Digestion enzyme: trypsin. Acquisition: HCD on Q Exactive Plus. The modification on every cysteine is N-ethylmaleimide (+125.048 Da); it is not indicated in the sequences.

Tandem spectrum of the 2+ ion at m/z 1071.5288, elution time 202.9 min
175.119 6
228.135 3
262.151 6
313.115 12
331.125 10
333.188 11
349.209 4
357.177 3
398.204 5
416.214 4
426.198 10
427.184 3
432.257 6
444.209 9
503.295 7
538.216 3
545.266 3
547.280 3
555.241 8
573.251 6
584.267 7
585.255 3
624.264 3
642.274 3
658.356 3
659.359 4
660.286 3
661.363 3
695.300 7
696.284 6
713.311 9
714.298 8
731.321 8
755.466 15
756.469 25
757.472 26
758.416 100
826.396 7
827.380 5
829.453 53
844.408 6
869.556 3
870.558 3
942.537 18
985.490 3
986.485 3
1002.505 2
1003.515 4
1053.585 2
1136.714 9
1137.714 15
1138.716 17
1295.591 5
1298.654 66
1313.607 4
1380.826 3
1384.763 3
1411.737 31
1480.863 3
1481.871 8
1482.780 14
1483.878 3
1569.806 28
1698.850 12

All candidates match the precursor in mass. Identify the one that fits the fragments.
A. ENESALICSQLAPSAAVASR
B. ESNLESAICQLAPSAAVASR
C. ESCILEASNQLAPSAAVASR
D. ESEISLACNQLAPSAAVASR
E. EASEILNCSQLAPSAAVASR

B, peptide ESNLESAICQLAPSAAVASR.

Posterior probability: 99%
Explained peaks:
m/z 175.119: y1
m/z 262.151: y2
m/z 333.188: y3
m/z 432.257: y4
m/z 503.295: y5
m/z 661.363: y7
m/z 758.416: y8
m/z 829.453: y9
m/z 942.537: y10
m/z 1298.654: y12
m/z 1411.737: y13
m/z 1482.780: y14
m/z 1569.806: y15
m/z 1698.850: y16
m/z 331.125: b3
m/z 444.209: b4
m/z 573.251: b5
m/z 660.286: b6
m/z 731.321: b7
m/z 844.408: b8
m/z 1313.607: b11
m/z 313.115: b3-H2O
m/z 426.198: b4-H2O
m/z 427.184: b4-NH3
m/z 555.241: b5-H2O
m/z 642.274: b6-H2O
m/z 713.311: b7-H2O
m/z 714.298: b7-NH3
m/z 826.396: b8-H2O
m/z 827.380: b8-NH3
m/z 1295.591: b11-H2O
m/z 416.214: a4
m/z 228.135: int(NL)
m/z 357.177: int(NLE)